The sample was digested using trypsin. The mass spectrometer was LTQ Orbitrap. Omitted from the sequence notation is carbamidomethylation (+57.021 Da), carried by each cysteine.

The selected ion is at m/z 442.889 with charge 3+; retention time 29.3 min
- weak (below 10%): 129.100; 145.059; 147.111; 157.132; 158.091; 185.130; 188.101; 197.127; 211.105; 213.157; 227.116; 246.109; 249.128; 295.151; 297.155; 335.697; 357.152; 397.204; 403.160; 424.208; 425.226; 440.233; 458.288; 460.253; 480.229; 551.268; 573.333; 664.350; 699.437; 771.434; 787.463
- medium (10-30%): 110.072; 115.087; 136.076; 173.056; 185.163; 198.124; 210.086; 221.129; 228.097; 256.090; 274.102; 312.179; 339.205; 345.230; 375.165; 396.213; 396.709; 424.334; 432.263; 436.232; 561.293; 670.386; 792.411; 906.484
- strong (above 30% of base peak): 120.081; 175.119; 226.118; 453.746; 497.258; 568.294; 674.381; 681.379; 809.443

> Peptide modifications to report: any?
No modification to report.

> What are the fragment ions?
y6+ 681.38
y5+ 568.29
int PQ 226.12
y4+ 497.26
y7+ 809.44
F immonium 120.08
y1+ 175.12
y8++ 453.75
y7-NH3++ 396.71
b3-H2O+ 256.09
y7-NH3+ 792.41
y8+ 906.48
int PQ-CO 198.12
y2+ 312.18
b3+ 274.10
int PQL 339.21
b2+ 173.06
H immonium 110.07
b4-H2O+ 403.16
y4-NH3+ 480.23
int LA-CO 157.13
a2+ 145.06
y3+ 440.23
y1-NH3+ 158.09
y5-NH3+ 551.27
a3+ 246.11
y6-NH3+ 664.35
y4++ 249.13
y2-NH3+ 295.15
int LA 185.13

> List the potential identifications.
DGTFPQLAGQHR (high)

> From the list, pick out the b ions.
b2 and b3.

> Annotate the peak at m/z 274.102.
Ion b3+ is the peak at m/z 274.102: the first 3 residues (DGT), charge 1+.

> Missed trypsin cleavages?
None were missed.